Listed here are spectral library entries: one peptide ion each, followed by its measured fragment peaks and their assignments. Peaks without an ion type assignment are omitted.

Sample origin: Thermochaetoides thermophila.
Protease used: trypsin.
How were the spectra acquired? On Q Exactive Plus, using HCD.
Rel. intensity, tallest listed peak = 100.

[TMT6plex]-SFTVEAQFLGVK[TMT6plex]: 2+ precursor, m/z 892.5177
[230.169, 100%] [tag ion], [376.274, 96%] [y1], [532.364, 94%] [y3], [793.427, 87%] [b5]
[992.521, 68%] [b7], [565.317, 61%] [b3], [991.612, 50%] [y7], [664.386, 48%] [b4]
[792.516, 48%] [y5], [864.465, 48%] [b6], [1139.591, 46%] [b8], [884.015, 44%] [precursor-NH3++]
[645.448, 44%] [y4], [1120.654, 41%] [y8], [317.201, 39%] [b1], [464.270, 37%] [b2]
[920.574, 32%] [y6], [1252.675, 32%] [b9], [883.515, 29%] [precursor-H2O++], [1309.696, 24%] [b10]
[475.343, 24%] [y2], [1320.773, 19%] [y10], [1408.758, 17%] [b11], [1219.724, 17%] [y9]
[964.528, 16%] [a7], [636.390, 15%] [a4], [436.275, 15%] [a2], [120.080, 14%] [immonium F]
[765.430, 13%] [a5], [289.207, 13%] [a1], [1111.591, 10%] [a8], [537.323, 10%] [a3]
[1467.828, 10%] [y11], [903.553, 10%] [y6-NH3], [547.306, 7%] [b3-H2O], [446.259, 6%] [b2-H2O]
[1380.774, 4%] [a11]
Probability: 99%

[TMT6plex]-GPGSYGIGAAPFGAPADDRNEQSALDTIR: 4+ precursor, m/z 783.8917
[1037.002, 100%] [y19++], [748.382, 63%] [b6], [850.913, 39%] [y15++], [914.942, 34%] [y17++]
[1060.561, 21%] [b10], [709.354, 20%] [y12++], [988.475, 19%] [y18++], [989.527, 19%] [b9]
[918.488, 17%] [b8], [389.250, 15%] [y3], [217.133, 11%] [int(PF-CO)], [302.149, 11%] [int(PFG)]
[861.466, 10%] [b7], [1028.495, 9%] [y19-NH3++], [651.841, 9%] [y11++], [691.359, 9%] [b5]
[1073.023, 9%] [y20++ 13C], [528.297, 8%] [b4], [175.119, 8%] [y1], [1136.551, 7%] [y22++]
[373.186, 7%] [int(APFG)], [886.427, 6%] [y16++], [1072.520, 6%] [y20++], [136.075, 6%] [immonium Y]
[1027.998, 5%] [y19-H2O++], [510.286, 4%] [b4-H2O], [833.470, 4%] [a7], [245.128, 4%] [int(PF)]
[692.004, 4%] [y19+++ 13C], [1032.563, 4%] [a10], [730.372, 3%] [b6-H2O], [961.531, 3%] [a9]
[230.170, 3%] [tag ion], [673.349, 3%] [b5-H2O], [903.491, 3%] [y8], [842.400, 3%] [y15-NH3++]
[171.113, 3%] [int(GI)], [691.670, 3%] [y19+++], [1108.040, 2%] [y21++], [775.431, 2%] [y7]
[766.868, 2%] [y13++], [504.276, 2%] [y4], [120.081, 2%] [immonium F], [1146.575, 2%] [y10]
[143.118, 2%] [int(GI-CO)], [663.362, 2%] [a5], [757.412, 2%] [y7-H2O], [228.134, 2%] [int(GIG)]
Probability: 99%

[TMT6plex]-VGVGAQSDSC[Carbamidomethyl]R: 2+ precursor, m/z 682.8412
[422.180, 100%] [y3], [943.502, 90%] [b8], [1036.446, 88%] [y10], [230.170, 56%] [tag ion]
[880.356, 44%] [y8], [329.237, 39%] [b1], [301.243, 30%] [a1], [485.327, 26%] [b3]
[175.119, 24%] [y1], [673.836, 24%] [precursor-H2O++], [741.444, 24%] [b6], [386.259, 23%] [b2]
[613.385, 22%] [b5], [542.349, 16%] [b4], [979.425, 15%] [y9], [318.122, 13%] [y2-NH3]
[1030.536, 13%] [b9], [457.332, 12%] [a3], [405.153, 8%] [y3-NH3], [823.335, 8%] [y7]
[828.478, 8%] [b7], [158.092, 6%] [y1-NH3], [248.069, 6%] [int(SC[Carbamidomethyl])], [752.294, 6%] [y6]
[624.240, 6%] [y5], [1019.422, 6%] [y10-NH3], [585.390, 5%] [a5], [335.149, 5%] [y2]
[133.043, 5%] [immonium C(cam)], [112.087, 5%] [immonium R-NH3], [713.447, 5%] [a6], [607.211, 5%] [y5-NH3]
[520.180, 4%] [y4-NH3], [925.497, 4%] [b8-H2O], [1012.525, 4%] [b9-H2O], [863.332, 4%] [y8-NH3]
[537.210, 4%] [y4], [735.273, 3%] [y6-NH3], [519.196, 2%] [y4-H2O], [800.480, 2%] [a7]
[926.482, 2%] [b8-NH3], [1002.539, 2%] [a9]
Probability: 99%

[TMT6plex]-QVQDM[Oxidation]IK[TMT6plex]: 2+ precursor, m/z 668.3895
[636.388, 100%] [y3], [230.169, 13%] [tag ion], [700.381, 9%] [b4], [358.228, 7%] [b1]
[572.396, 5%] [y3-CH4SO], [376.275, 5%] [y1], [914.550, 5%] [y6-CH4SO], [815.481, 3%] [y5-CH4SO]
[659.377, 3%] [precursor-H2O++], [457.295, 3%] [b2], [672.385, 2%] [a4], [585.354, 2%] [b3]
[687.422, 2%] [y4-CH4SO], [879.477, 2%] [y5], [978.541, 2%] [y6], [896.500, 2%] [b6-CH4SO]
[489.358, 2%] [y2], [783.420, 1%] [b5-CH4SO]
Probability: 99%